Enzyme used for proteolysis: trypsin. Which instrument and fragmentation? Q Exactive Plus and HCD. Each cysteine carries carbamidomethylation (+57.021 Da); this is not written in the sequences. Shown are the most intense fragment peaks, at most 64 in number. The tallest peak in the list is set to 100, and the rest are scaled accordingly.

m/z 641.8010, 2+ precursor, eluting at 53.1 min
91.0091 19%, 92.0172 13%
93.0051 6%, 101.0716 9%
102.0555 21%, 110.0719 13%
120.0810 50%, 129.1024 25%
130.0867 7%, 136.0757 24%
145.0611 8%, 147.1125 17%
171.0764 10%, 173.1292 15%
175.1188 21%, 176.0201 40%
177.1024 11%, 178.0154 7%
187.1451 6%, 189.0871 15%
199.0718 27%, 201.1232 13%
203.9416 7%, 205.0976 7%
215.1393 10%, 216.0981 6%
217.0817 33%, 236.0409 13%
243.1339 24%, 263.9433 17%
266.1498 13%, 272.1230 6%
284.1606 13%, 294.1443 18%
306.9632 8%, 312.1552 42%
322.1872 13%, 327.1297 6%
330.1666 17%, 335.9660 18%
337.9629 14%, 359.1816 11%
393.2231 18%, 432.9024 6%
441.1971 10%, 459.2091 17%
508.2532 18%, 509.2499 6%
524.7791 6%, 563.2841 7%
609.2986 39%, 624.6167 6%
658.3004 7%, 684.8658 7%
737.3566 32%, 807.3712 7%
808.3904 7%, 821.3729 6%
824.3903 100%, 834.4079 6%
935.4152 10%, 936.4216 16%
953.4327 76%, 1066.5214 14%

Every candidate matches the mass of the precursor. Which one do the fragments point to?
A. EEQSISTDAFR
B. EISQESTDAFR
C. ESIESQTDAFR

Candidate C: ESIESQTDAFR. Counting the matched b and y ions gives 5 for A, 8 for B and 12 for C.

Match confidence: firm
Fragment annotation: Q immonium (101.0716), a1 (102.0555), F immonium (120.0810), int. SI-CO (173.1292), y1 (175.1188), a2 (189.0871), b2-H2O (199.0718), int. SI (201.1232), int. IE-CO (215.1393), int. SQ (216.0981), b2 (217.0817), int. IE (243.1339), b3-H2O (312.1552), y2 (322.1872), b3 (330.1666), y3 (393.2231), b4-H2O (441.1971), b4 (459.2091), y4 (508.2532), y5 (609.2986), y6 (737.3566), y7 (824.3903), y8-H2O (935.4152), y8 (953.4327), y9 (1066.5214)